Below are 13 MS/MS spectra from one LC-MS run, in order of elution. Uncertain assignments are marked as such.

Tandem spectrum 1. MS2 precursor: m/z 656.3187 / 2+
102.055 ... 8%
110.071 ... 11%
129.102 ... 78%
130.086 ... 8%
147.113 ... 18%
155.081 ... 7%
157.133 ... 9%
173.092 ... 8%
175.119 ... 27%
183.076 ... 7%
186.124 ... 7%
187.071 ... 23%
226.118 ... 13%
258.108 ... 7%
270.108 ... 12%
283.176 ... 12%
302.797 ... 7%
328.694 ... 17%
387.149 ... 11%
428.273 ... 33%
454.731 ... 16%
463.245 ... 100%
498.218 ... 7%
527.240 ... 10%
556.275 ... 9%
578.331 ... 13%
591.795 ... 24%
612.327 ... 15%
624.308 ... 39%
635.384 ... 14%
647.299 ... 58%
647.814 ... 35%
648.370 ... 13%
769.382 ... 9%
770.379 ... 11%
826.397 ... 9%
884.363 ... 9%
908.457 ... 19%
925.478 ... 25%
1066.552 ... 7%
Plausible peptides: {"EAGEPGDVEPRR": "near certain, 99%"}
Assigned peaks:
102.055 a1
155.081 PG internal
173.092 a2
175.119 y1
183.076 b2-H2O
187.071 GE internal
258.108 b3
270.108 PGD internal
387.149 b4
428.273 y3
454.731 y8-NH3(2+)
463.245 y8(2+)
498.218 PGDVE internal
556.275 y10(2+)
591.795 y11(2+)
647.814 precursor-NH3(2+)
884.363 b9
908.457 y8-NH3
925.478 y8

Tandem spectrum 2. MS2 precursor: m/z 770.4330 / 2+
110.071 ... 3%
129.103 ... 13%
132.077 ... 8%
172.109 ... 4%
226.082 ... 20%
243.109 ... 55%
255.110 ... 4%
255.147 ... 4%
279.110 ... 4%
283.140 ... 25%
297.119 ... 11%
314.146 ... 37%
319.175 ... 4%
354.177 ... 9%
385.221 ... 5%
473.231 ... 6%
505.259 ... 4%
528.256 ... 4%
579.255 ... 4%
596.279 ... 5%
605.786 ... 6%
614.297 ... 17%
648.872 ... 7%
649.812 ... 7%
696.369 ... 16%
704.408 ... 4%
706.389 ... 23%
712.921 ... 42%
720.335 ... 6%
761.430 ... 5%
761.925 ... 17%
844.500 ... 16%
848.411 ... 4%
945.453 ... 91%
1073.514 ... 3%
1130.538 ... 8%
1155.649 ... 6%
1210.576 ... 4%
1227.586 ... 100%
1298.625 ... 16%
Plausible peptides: {"DLRPVDNRQSVLK": "very likely, 90%"}
Assigned peaks:
129.103 y1-H2O
385.221 b3
696.369 b6
704.408 y12-NH3(2+)
712.921 y12(2+)
761.430 precursor-H2O(2+)
761.925 precursor-NH3(2+)
844.500 y7
1155.649 y10
Probable second peptide in the scan: NQAPGQPGASQWGSR (2+, m/z 770.87): b2 243.109, b3 314.146, y3 319.175, b6 596.279, y9 945.453, y10 1073.514, y11 1130.538, y12 1227.586, y13 1298.625

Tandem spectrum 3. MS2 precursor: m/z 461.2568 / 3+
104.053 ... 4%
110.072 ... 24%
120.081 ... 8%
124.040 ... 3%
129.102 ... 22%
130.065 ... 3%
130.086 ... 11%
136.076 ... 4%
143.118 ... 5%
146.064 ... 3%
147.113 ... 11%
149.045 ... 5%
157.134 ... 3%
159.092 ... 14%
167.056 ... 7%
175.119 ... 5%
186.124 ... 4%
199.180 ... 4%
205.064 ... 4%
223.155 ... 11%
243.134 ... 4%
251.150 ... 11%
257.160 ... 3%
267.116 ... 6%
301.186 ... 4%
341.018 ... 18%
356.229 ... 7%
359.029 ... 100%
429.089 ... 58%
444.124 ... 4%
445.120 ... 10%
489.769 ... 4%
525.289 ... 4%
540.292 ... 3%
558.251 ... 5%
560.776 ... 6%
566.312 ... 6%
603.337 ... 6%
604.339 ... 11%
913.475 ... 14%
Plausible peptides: {"HLITVREEAWK": "very likely, 90%"}
Assigned peaks:
110.072 immonium H
129.102 y1-H2O
130.086 y1-NH3
147.113 y1
159.092 immonium W
223.155 a2
251.150 b2
489.769 b8(2+)
525.289 b9(2+)
566.312 y9(2+)

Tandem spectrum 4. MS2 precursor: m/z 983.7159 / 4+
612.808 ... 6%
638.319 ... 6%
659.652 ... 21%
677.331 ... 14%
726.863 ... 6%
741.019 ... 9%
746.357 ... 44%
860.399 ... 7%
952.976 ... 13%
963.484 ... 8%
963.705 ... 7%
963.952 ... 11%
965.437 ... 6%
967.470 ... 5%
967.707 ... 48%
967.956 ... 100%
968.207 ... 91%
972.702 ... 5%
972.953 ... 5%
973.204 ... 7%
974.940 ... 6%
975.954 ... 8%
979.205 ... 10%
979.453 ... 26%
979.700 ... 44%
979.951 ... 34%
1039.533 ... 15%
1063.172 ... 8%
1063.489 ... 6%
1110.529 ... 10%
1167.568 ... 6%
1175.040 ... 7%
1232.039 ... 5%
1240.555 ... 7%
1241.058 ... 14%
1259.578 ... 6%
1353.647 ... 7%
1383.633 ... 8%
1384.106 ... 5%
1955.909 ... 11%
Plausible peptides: {"RPQYSNPPVQGEVMEGADNQGAGEQGRPVRQNM[Oxidation]YR": "very likely, 85%"}
Assigned peaks:
612.808 b11(2+)
638.319 y10-NH3(2+)
659.652 y17(3+)
677.331 b12(2+)
726.863 b13(2+)
746.357 b6
860.399 y23(3+)
967.707 precursor-CH4SO(4+)
967.956 precursor-CH4SO(4+) 13C
968.207 precursor-CH4SO(4+) 13C2
979.205 precursor-H2O(4+)
979.453 precursor-NH3(4+)
979.700 precursor-NH3(4+) 13C
979.951 precursor-NH3(4+) 13C2
1039.533 b9
1110.529 y20(2+)
1175.040 y21(2+)
1232.039 y22-NH3(2+)
1240.555 y22(2+)
1241.058 y22(2+) 13C
1353.647 b12

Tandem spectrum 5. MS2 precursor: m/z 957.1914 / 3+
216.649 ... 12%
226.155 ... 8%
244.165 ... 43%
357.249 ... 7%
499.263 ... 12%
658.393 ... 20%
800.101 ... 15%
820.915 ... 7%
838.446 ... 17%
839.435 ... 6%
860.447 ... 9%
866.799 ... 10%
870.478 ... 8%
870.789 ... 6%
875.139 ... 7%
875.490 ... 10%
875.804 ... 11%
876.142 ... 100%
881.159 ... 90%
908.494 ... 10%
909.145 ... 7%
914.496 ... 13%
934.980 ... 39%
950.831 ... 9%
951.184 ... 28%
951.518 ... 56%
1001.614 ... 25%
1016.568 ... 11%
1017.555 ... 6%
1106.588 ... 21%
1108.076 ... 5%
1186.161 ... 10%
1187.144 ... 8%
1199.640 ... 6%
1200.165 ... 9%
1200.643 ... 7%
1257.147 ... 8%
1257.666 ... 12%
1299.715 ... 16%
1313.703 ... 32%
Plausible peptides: {"IDNRPLEKPYIREEDKSKPGFLPK": "very likely, 90%"}
Assigned peaks:
226.155 y2-H2O
244.165 y2
357.249 y3
499.263 b4
658.393 y6
838.446 b7
881.159 y22(3+)
934.980 b15(2+)
951.184 precursor-H2O(3+)
951.518 precursor-NH3(3+)
1001.614 y9
1016.568 y17(2+)
1106.588 b18(2+)
1186.161 y20(2+)
1313.703 b22(2+)

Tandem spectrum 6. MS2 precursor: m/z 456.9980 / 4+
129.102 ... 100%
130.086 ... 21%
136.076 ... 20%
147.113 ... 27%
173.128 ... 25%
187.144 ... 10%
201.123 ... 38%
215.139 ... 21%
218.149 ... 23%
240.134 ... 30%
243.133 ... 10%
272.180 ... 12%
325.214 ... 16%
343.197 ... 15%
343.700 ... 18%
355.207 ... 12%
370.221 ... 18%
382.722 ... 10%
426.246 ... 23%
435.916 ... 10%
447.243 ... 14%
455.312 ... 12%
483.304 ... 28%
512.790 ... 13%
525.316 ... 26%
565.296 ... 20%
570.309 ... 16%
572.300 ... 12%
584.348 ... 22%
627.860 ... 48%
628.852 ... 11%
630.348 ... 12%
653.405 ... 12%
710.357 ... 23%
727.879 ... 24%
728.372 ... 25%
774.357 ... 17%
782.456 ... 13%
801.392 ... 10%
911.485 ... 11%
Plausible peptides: {"LEKSIDDLEEKVAHAK": "near certain, 99%"}
Assigned peaks:
129.102 y1-H2O
130.086 y1-NH3
147.113 y1
201.123 y2-NH3
215.139 a2
218.149 y2
243.133 b2
355.207 y3
382.722 y7-H2O(2+)
426.246 y4
447.243 y8-H2O(2+)
512.790 y9(2+)
525.316 y5
570.309 y10(2+)
653.405 y6
727.879 y13(2+)
782.456 y7
801.392 b7
911.485 y8

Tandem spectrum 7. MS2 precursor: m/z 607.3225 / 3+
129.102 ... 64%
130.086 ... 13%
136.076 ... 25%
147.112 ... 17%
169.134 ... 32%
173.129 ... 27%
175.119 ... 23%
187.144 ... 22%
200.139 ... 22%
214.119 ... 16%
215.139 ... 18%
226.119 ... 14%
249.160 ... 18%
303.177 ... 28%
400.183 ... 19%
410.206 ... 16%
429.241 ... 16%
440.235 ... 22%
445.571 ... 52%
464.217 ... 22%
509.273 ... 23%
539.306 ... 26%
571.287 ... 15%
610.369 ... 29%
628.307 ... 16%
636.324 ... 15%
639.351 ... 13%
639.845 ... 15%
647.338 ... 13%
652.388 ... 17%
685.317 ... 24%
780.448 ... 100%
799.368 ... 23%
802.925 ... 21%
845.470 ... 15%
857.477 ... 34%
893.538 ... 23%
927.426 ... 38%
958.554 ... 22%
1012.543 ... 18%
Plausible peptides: {"RALDDGGNQLGALVHQR": "near certain, 99%"}
Assigned peaks:
175.119 y1
303.177 y2
400.183 b8(2+)
440.235 y3
464.217 b9(2+)
539.306 y4
571.287 b5
628.307 b6
652.388 y5
685.317 b7
780.448 y7
799.368 b8
893.538 y8
927.426 b9

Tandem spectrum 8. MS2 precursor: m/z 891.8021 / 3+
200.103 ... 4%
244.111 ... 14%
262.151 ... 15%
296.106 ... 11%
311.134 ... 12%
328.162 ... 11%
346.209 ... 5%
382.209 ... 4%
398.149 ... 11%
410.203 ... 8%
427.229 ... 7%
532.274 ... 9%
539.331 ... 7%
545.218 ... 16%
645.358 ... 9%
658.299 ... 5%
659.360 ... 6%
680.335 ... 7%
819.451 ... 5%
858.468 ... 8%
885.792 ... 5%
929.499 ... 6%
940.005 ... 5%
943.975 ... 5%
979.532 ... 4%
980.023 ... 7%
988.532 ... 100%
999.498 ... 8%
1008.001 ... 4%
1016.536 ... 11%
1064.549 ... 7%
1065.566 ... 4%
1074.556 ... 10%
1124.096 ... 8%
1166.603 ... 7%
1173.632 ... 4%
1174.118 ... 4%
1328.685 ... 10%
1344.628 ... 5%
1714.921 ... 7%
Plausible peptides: {"QAQVVGDPPGSPSPVQRPTTLALDSR": "very likely, 90%"}
Assigned peaks:
200.103 b2
262.151 y2
311.134 b3-NH3
328.162 b3
410.203 b4-NH3
427.229 b4
680.335 b7-H2O
819.451 y15(2+)
858.468 y8-H2O
885.792 precursor-H2O(3+)
940.005 y18(2+)
979.532 y19-H2O(2+)
980.023 y19-NH3(2+)
988.532 y19(2+)
1074.556 y21(2+)
1124.096 y22(2+)
1173.632 y23(2+)

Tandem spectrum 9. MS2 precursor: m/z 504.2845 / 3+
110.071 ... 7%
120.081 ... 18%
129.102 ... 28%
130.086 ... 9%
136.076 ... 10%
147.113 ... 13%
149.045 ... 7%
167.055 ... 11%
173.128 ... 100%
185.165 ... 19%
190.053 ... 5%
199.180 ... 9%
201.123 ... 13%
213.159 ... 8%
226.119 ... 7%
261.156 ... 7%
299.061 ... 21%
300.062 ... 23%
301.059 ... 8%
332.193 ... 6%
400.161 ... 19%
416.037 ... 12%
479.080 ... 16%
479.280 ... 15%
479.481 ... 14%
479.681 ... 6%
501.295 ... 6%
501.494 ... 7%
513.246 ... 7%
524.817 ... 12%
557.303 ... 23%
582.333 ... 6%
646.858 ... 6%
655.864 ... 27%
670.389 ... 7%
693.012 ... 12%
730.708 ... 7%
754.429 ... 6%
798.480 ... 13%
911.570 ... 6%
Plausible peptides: {"SIFDHIKLPQANK": "near certain, 99%"}
Assigned peaks:
110.071 immonium H
120.081 immonium F
129.102 y1-H2O
130.086 y1-NH3
147.113 y1
173.128 a2
201.123 b2
226.119 PQ internal
261.156 y2
332.193 y3
400.161 FDH internal
513.246 IFDH internal
524.817 y9(2+)
557.303 y5
582.333 y10(2+)
646.858 y11-H2O(2+)
655.864 y11(2+)
670.389 y6
798.480 y7
911.570 y8

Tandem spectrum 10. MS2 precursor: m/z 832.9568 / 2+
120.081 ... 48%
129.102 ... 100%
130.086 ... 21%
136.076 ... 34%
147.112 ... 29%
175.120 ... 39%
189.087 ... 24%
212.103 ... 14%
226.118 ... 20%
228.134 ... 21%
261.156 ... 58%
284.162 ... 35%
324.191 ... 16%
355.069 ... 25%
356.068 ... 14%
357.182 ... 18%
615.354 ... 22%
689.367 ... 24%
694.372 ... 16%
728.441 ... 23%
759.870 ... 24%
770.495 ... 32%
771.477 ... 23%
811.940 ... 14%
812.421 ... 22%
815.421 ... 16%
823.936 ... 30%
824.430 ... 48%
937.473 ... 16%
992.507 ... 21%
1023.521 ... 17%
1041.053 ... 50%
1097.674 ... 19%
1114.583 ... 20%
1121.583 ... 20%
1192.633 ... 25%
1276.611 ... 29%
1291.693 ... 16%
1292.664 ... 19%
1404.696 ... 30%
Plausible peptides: {"[Gln->pyro-Glu]-QLVAREQEIAAVQAR": "near certain, 99%"}
Assigned peaks:
175.120 y1
324.191 b3
357.182 y3-NH3
615.354 y6
728.441 y7
937.473 b8
1114.583 y10
1121.583 b10
1192.633 b11
1291.693 b12

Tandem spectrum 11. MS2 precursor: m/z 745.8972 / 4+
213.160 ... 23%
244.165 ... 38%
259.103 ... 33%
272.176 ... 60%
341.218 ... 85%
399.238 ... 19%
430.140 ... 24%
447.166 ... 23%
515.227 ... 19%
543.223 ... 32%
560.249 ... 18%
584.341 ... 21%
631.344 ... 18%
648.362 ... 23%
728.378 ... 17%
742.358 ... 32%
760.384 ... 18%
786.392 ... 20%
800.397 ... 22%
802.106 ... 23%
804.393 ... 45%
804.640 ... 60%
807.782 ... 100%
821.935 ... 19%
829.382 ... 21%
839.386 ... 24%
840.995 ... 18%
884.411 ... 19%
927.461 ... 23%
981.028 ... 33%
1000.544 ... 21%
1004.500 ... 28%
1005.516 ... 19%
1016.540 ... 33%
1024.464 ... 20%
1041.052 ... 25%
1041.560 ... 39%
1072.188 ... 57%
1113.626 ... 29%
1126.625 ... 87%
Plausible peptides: {"SGNMGIPGTMNQISPLKKPFSGNVIAPPK": "very likely, 90%"}
Assigned peaks:
244.165 y2
259.103 b3
341.218 y3
430.140 b5-NH3
447.166 b5
543.223 b6-NH3
560.249 b6
786.392 b23(3+)
807.782 y23(3+)
1126.625 y11

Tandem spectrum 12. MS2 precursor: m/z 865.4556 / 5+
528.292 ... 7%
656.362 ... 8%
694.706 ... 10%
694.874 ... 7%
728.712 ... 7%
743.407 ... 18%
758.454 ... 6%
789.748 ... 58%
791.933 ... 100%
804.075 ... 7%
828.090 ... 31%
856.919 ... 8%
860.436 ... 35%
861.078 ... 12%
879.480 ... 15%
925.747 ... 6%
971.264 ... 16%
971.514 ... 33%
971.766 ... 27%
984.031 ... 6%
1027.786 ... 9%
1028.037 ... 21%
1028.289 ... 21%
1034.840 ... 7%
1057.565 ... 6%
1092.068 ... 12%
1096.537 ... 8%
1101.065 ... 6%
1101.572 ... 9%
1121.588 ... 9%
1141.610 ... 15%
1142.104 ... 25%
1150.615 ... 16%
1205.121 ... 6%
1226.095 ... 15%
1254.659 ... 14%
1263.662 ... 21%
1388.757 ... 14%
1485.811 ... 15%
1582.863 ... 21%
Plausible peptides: {"SQPEPSPVLSQLSQRQQHQTQAVSVPPPGLESFSSLAKPR": "toss-up, 60%"}
Assigned peaks:
528.292 y15(3+)
743.407 y14(2+)
758.454 y7
791.933 y15(2+)
1121.588 y10
1263.662 b12
1388.757 y13
1485.811 y14
1582.863 y15

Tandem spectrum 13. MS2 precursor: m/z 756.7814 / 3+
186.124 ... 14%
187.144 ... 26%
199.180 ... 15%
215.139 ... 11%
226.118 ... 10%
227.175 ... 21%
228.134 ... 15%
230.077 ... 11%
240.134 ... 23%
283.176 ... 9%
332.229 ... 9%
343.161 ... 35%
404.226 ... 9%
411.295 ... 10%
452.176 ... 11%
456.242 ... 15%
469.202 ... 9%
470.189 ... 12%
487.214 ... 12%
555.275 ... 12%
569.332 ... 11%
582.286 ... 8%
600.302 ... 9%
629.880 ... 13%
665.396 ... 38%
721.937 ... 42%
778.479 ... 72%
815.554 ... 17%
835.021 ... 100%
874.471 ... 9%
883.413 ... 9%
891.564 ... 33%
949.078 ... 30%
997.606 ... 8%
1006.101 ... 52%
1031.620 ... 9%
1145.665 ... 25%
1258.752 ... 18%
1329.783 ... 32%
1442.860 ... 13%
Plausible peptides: {"GSINDIILIALNTDLRTIGKK": "near certain, 99%"}
Assigned peaks:
186.124 GK internal
187.144 TI-CO internal
199.180 II-CO internal
215.139 TI internal
227.175 II internal
228.134 IN internal
230.077 ND internal
240.134 b3-H2O
332.229 y3
343.161 IND internal
411.295 ILIA internal
456.242 INDI internal
469.202 b5-H2O
470.189 b5-NH3
487.214 b5
582.286 b6-H2O
600.302 b6
629.880 y11(2+)
665.396 y12(2+)
721.937 y13(2+)
778.479 y14(2+)
815.554 y7
835.021 y15(2+)
891.564 y16(2+)
949.078 y17(2+)
1006.101 y18(2+)
1031.620 y9
1145.665 y10
1258.752 y11
1329.783 y12
1442.860 y13

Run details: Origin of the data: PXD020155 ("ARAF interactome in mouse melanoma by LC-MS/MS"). This sample is of Mus musculus origin. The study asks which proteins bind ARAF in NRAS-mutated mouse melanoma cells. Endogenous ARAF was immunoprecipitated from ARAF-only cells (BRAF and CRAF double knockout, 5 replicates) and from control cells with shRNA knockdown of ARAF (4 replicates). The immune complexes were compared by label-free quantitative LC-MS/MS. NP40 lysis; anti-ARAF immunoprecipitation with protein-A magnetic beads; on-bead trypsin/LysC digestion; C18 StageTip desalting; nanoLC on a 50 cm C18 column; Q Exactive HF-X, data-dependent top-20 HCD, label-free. Conditions of this sample: strain: NRAS-mutated mouse melanoma cells; material: cultured melanoma cells; medium: HAM F-12 with 10% fetal bovine serum; extract: anti-ARAF immunoprecipitation, on-bead tryptic digest. Digestion enzyme: trypsin. Tandem mass spectra were obtained on Q Exactive HF-X by means of HCD fragmentation.